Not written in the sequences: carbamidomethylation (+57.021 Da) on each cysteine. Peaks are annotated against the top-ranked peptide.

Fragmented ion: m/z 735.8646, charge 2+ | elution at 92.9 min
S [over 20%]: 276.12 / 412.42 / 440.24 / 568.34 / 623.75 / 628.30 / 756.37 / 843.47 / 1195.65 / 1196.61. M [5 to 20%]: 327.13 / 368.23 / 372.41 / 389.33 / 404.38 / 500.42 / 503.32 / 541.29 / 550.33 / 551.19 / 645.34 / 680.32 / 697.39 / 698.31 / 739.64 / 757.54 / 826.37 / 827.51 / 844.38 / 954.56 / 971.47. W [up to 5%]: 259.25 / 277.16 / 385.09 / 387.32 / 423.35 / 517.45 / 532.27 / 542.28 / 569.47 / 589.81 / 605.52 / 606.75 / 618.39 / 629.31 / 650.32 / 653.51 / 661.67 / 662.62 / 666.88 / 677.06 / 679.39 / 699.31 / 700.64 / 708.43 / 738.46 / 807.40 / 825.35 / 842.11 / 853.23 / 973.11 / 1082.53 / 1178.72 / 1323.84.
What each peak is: y2-NH3 259.25; y2 276.12; b3 372.41; y3 389.33; b4 500.42; y4 503.32; y9-H2O^2+ 541.29; y9^2+ 550.33; y5 618.39; y10^2+ 623.75; b5 628.30; b5 13C 629.31; y6-H2O 697.39; y6-NH3 698.31; y6-NH3 13C 699.31; b6-H2O 738.46; b6 756.37; b6 13C 757.54; y7-NH3 826.37; y7-NH3 13C 827.51; y7 843.47; y7 13C 844.38; y8-NH3 954.56; y8 971.47; b10-NH3 1178.72; b10 1195.65; b10 13C 1196.61; b11 1323.84
Candidates, best first: {"[-17.0265]-QLFQQQPDNIKE": "firm"}
Modified residues: cyclisation to pyroglutamate on the N-terminus
Formula: C65H99N17O22
Calculated monoisotopic mass: 1469.7151 Da
Precursor error: -0.3 ppm
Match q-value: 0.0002
Neutral mass: 1469.715 Da

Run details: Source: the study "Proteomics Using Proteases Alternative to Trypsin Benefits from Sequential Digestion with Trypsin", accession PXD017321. Sample: Schizosaccharomyces pombe OY26. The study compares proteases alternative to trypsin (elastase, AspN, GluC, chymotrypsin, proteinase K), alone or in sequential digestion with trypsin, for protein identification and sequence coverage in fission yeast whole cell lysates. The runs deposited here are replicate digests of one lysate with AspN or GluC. The sample: strain: oy26; material: whole cell lysate; extract: in-gel digest with GluC. Enzymatic digestion was performed using Glu-C. Mass spectrometer: LTQ Orbitrap Elite. Fragmentation method: CID. The fragment scans are low resolution (about ±0.5 m/z).